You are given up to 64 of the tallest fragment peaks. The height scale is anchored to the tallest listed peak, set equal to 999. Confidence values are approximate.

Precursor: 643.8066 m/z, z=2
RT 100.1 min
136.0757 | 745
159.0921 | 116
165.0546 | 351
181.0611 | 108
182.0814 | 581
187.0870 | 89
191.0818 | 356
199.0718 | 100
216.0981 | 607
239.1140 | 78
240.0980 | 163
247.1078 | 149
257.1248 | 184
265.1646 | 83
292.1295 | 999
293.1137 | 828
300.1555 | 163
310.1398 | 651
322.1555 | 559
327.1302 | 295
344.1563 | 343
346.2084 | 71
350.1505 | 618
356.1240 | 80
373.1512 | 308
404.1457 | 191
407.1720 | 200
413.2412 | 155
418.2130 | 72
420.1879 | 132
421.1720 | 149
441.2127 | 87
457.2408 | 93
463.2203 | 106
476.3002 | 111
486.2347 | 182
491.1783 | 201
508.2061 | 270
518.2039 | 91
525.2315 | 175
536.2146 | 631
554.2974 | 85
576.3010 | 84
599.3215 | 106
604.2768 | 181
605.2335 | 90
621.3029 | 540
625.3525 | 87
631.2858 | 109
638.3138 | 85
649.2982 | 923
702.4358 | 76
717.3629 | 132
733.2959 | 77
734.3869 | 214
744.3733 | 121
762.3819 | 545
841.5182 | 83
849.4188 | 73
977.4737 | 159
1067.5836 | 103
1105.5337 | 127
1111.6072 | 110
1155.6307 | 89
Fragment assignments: 182.08 [y1 +Y] | 310.14 [y2 +Q] | 525.23 [y4 +SQ] | 638.31 [y5 +I] | 350.15 [b2 +YW] | 407.17 [b3 +G] | 536.21 [b4 +E] | 649.30 [b5 +I] | 762.38 [b6 +I] | 849.42 [b7 +S] | 977.47 [b8 +Q] | 1105.53 [b9 +Q] | 292.13 [y2-H2O] | 293.11 [y2-NH3] | 420.19 [y3-H2O] | 421.17 [y3-NH3] | 508.21 [y4-NH3] | 518.20 [b4-H2O] | 631.29 [b5-H2O] | 744.37 [b6-H2O] | 322.16 [a2] | 621.30 [a5] | 734.39 [a6] | 216.10 [SQ internal] | 257.12 [QQ internal] | 300.16 [GEI internal] | 344.16 [SQQ internal] | 373.15 [WGE internal] | 413.24 [GEII internal] | 457.24 [ISQQ internal] | 486.23 [WGEI internal] | 136.08 [Imm-Y] | 159.09 [Imm-W]
Top candidate: YWGEIISQQY
Est. probability: 0.99
Calculated mass: 1285.5979 Da | Share of listed intensity explained: 75% | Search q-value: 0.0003 | Source protein: Insulin-degrading enzyme (IDE, P14735) | Residues: 907-916 | Species: Homo sapiens | Stretches of unproven order: Y1-W2

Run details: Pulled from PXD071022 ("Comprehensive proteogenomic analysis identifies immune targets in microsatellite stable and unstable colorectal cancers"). Taxonomy: Homo sapiens. Experimental condition: material: primary tumor tissue (colon); clinical group: colorectal adenocarcinoma; extract: HLA class I peptides (W6/32 immunoprecipitation). The peptides were measured without protease digestion. The measurements were made on Orbitrap Ascend.